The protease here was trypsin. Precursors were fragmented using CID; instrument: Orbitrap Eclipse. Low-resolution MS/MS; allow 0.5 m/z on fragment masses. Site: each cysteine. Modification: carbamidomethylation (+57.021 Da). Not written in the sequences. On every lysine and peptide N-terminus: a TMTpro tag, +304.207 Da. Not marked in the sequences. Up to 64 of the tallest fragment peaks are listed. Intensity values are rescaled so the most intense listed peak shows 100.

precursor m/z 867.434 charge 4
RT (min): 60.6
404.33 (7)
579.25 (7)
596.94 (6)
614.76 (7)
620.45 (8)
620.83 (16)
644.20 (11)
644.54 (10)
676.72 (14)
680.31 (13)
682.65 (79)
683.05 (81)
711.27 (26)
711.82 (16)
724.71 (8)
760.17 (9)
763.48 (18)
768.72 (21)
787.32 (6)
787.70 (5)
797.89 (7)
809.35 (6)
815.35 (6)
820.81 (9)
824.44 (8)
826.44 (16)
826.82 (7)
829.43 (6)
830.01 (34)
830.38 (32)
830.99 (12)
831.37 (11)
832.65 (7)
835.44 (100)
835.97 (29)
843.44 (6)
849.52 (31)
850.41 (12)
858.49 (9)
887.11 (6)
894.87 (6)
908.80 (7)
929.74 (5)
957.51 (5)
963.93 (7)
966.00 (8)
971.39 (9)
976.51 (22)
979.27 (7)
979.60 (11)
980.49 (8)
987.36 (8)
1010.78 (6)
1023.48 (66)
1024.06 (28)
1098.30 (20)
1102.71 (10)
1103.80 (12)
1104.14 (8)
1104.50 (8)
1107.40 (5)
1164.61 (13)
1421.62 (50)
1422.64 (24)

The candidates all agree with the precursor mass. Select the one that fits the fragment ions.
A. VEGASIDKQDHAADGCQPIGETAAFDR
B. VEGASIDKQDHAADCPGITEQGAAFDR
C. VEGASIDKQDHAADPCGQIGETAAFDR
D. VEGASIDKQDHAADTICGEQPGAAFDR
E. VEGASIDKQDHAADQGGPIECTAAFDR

Candidate C, VEGASIDKQDHAADPCGQIGETAAFDR. b and y ions matched in the spectrum: 28 for A, 26 for B, 30 for C, 21 for D and 24 for E.

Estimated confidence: 99%
Identified fragments:
  404.33 b1
  579.25 y5
  644.54 y18^3+ or b13^3+
  680.31 y6
  683.05 b14^3+
  711.27 y13^2+
  809.35 y7
  826.44 b10^2+
  830.01 b18^3+
  843.44 b6-H2O
  894.87 b11^2+
  966.00 y18^2+ or b13^2+
  976.51 b7
  979.60 y9
  980.49 y9 isotope
  987.36 b23^3+
  1023.48 b14^2+
  1098.30 b26^3+
  1107.40 y10
  1164.61 y11
  1421.62 y13
  1422.64 y13 isotope